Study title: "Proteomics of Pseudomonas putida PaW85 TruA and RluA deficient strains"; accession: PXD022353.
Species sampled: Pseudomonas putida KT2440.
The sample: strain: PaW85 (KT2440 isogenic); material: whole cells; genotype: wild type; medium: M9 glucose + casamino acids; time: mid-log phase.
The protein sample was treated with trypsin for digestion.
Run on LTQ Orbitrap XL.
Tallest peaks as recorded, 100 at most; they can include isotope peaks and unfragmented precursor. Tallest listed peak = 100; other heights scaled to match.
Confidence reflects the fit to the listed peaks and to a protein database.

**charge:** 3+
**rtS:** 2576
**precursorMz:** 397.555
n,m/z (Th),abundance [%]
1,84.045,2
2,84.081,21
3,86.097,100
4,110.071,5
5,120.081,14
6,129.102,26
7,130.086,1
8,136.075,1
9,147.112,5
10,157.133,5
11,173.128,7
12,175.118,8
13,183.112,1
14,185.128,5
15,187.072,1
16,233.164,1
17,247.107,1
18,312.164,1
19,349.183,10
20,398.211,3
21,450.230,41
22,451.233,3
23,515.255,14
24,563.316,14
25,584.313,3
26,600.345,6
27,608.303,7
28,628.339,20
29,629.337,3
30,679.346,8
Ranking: {"QRETIITSSR": 0.99}
Molecular formula: C48H87N17O18 | Share of listed intensity explained: 65% | Source protein: Lipopolysaccharide export system protein LptC (lptC, Q88P97) | Protein positions: 129-138 | Stretches of unproven order: Q1-T4
Peak annotations:
L/I immonium: 86.097
y4: 450.230
b5: 628.339
b4: 515.255
y5: 563.316
y3: 349.183
y1: 175.118
a5: 600.345
y4 13C: 451.233
b5 13C: 629.337
E-H2O immonium: 84.045